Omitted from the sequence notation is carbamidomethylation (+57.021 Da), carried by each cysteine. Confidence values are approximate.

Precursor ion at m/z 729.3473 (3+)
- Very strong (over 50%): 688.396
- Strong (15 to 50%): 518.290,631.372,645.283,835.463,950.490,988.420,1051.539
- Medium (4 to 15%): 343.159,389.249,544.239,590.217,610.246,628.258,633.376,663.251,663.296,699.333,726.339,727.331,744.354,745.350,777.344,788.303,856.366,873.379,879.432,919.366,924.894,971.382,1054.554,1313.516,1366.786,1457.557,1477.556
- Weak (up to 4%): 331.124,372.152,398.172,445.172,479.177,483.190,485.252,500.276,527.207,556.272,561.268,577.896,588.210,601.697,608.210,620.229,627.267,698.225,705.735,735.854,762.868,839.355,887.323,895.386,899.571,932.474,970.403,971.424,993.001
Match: TVNSNEVEDFTDFGIETIR
Confidence in the match: confident, 99%
Also possible: -
Share of listed intensity explained: 67%; Bonds covered: 10 of 18; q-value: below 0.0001; Protein match: Complement C4-B isoform X1 (c4b, A0A6P6R371); Protein positions: 740-758; Observed mass: 2185.020 Da; Order not shown by the fragments: T1-E6, E8-D9, T17-R19
Interpreted peaks:
mz,ion
331.124,internal SNE
343.159,internal NEV
389.249,y3
479.177,internal DFTD
500.276,y4-H2O
518.290,y4
627.267,b6-H2O
628.258,b6-NH3
631.372,y5
645.283,b6
688.396,y6
726.339,b7-H2O
727.331,b7-NH3
744.354,b7
762.868,y13-NH3²⁺
835.463,y7
856.366,b8-NH3
932.474,y8-H2O
950.490,y8
970.403,b9-H2O
971.382,b9-NH3
988.420,b9
1051.539,y9

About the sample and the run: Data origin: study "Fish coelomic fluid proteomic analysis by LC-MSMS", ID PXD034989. The digestion used trypsin. Source instrument: timsTOF Pro.